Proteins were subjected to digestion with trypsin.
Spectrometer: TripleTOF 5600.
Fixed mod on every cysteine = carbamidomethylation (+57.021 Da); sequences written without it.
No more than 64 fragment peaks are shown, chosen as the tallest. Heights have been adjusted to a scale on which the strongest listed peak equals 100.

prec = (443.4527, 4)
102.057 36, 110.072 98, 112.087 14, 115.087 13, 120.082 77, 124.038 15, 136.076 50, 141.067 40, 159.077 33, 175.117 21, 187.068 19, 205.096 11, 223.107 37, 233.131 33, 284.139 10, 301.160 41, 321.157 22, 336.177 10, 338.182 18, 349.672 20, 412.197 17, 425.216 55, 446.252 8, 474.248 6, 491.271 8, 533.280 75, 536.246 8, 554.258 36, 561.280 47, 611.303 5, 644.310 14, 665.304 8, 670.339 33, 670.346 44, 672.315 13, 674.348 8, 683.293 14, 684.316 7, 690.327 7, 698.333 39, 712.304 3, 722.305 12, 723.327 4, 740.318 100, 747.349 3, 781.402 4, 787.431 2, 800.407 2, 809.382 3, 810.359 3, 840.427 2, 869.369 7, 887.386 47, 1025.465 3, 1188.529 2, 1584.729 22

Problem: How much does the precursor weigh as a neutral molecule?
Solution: 1769.782 Da, which is the difference m/z − 1.00728 multiplied by 4.

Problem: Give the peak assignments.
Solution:
ion	m/z
y1 +R	175.117
y2 +Y	338.182
y3 +S	425.216
y4 +E	554.258
y5 +E	683.293
y6 +G	740.318
y7 +F	887.386
y13	1584.729
b7	747.349
y2-NH3	321.157
y4-H2O	536.246
y6-H2O	722.305
y7-H2O	869.369
a2	159.077
int. FG	205.096
int. SGR	301.160
int. GRPY	474.248
immonium H	110.072
immonium R-NH3	112.087
immonium F	120.082
immonium Y	136.076

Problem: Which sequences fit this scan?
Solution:
- GESGRPYHFGEESYR [very strong]

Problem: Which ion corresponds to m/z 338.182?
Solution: The ion y2 accounts for m/z 338.182: the last 2 residues (YR), charge 1+.

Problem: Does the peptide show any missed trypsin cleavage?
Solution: No missed cleavages.

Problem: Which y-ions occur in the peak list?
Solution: y1, y2, y3, y4, y5, y6, y7 and y13.

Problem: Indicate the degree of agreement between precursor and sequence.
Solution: That is an error of +3.3 ppm, since the calculated m/z is 443.4512.